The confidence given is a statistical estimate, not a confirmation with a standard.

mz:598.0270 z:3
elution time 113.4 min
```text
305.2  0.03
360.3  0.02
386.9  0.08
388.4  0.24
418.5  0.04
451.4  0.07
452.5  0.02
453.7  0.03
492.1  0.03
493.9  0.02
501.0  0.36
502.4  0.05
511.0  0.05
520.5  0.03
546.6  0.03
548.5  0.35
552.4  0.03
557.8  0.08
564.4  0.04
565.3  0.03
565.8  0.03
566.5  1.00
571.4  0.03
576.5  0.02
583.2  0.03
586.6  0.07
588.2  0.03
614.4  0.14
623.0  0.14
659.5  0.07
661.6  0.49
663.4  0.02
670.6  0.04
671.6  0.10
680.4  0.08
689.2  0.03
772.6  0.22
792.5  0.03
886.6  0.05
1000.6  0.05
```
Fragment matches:
451.4,y1
548.5,y2
661.6,y3
792.5,y4
453.7,y5(2+)
511.0,y6(2+)
418.5,b1
659.5,b3
772.6,b4
886.6,b5
1000.6,b6
501.0,b6(2+)
566.5,b7(2+)
623.0,b8(2+)
671.6,b9(2+)
452.5,y1 iso1
Likeliest peptide: [TMTpro]-IQLINNMLD[Dehydrated]K[TMTpro], probability 90%
Modified residues: a TMTpro tag on the N-terminus, dehydration on D9 and a TMTpro tag on K10 | Molecular formula: C68[13C]14H140N16[15N]4O21S | Theoretical neutral mass: 1791.0574 Da | Error: +1.0 ppm | Source protein: Phosphoglycerate kinase 1 (Pgk1, P09411) | Location: 221-230 | Species: Mus musculus | Order taken from the database: Q2-L3

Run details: The biological source of the sample is Mus musculus. Conditions of this sample: material: retina; mixed conditions: nine mouse strains at 4, 12 and 18 months, both sexes, plus pooled carrier channel. Digestion: trypsin. Acquisition: CID on Orbitrap Eclipse. MS2 resolution: low (0.5 m/z tolerance).